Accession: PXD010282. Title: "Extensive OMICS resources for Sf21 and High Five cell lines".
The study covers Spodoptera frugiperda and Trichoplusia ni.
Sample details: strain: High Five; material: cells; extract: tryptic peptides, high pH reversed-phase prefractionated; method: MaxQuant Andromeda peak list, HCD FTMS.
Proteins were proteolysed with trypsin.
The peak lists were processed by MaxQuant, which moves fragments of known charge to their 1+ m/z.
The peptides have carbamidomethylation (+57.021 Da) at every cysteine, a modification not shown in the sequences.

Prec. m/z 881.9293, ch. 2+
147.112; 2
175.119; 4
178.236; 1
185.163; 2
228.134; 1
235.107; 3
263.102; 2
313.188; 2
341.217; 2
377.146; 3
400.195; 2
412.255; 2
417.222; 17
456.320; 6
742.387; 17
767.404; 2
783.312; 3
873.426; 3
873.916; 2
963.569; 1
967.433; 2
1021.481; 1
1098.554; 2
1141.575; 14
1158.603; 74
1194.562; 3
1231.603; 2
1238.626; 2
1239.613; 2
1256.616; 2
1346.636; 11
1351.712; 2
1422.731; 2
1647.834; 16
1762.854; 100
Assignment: DFNLDPYRPIDNQR, 99%
Modified residues: none; Chemical formula: C77H115N23O25; Monoisotopic mass: 1761.8434 Da; Share of listed intensity explained: 87%; Bond coverage: 8 of 13; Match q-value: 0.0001; Species: Trichoplusia ni; Precursor neutral mass: 1761.844 Da; Residues the ladder does not order: L4-D5, P6-R8, P9-I10, N12-Q13
Fragment annotation: y_1 175.119; int NL 228.134; a_2 235.107; b_2 263.102; b_3 377.146; y_3-NH3 400.195; y_3 417.222; y_6 742.387; precursor-NH3++ 873.426; b_8 1021.481; y_9-NH3 1141.575; y_9 1158.603; b_10 1231.603; y_10-NH3 1256.616; b_11 1346.636; y_13 1647.834; precursor 1762.854